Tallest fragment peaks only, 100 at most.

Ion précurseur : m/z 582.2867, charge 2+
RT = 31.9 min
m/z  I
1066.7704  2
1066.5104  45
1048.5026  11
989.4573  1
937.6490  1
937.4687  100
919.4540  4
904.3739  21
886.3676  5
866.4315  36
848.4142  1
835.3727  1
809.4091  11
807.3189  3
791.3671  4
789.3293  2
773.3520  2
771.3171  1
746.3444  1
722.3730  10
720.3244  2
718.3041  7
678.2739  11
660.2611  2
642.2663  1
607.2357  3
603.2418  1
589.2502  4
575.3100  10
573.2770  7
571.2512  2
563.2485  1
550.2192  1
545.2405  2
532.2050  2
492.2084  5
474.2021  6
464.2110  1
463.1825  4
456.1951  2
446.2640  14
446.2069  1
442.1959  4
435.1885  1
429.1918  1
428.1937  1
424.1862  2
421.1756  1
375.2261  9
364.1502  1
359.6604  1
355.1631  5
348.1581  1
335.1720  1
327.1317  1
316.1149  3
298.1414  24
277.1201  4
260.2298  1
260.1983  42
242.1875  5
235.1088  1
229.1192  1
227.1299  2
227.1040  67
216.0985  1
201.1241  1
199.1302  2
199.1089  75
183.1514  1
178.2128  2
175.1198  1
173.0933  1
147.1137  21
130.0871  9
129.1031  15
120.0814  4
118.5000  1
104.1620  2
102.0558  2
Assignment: PEAGSFEADLK (prob. 99%)
PTMs: none | Calculated monoisotopic mass: 1162.5506 Da | Error: +7.1 ppm | Share of listed intensity explained: 88% | Specificity: one end was not made by the enzyme | Stretches of unproven order: none
Peak labels: E immonium 102.06; F immonium 120.08; y1-H2O 129.10; y1-NH3 130.09; y1 147.11; a2 199.11; int DL-CO 201.12; int AGS 216.10; b2 227.10; int DL 229.12; int SF 235.11; y2-H2O 242.19; y2 260.20; int FE 277.12; b3 298.14; int EAD 316.11; int FEA 348.16; b4 355.16; int SFE 364.15; y3 375.23; int GSFE 421.18; b5-H2O 424.19; int SFEA 435.19; b5 442.20; y4 446.26; int FEAD 463.18; b6-H2O 571.25; precursor-H2O 2+ 573.28; y5 575.31; b7 718.30; y6 722.37; y7 809.41; y8-H2O 848.41; y8 866.43; b9-H2O 886.37; b9 904.37; y9-H2O 919.45; y9 937.47; y10-H2O 1048.50; y10 1066.51

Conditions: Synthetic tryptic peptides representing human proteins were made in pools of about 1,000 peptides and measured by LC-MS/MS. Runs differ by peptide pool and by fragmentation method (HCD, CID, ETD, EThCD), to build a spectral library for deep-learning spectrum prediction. The mass spectrometer used was Orbitrap Fusion ETD, with HCD as the fragmentation method. The sample consists of synthetic peptides.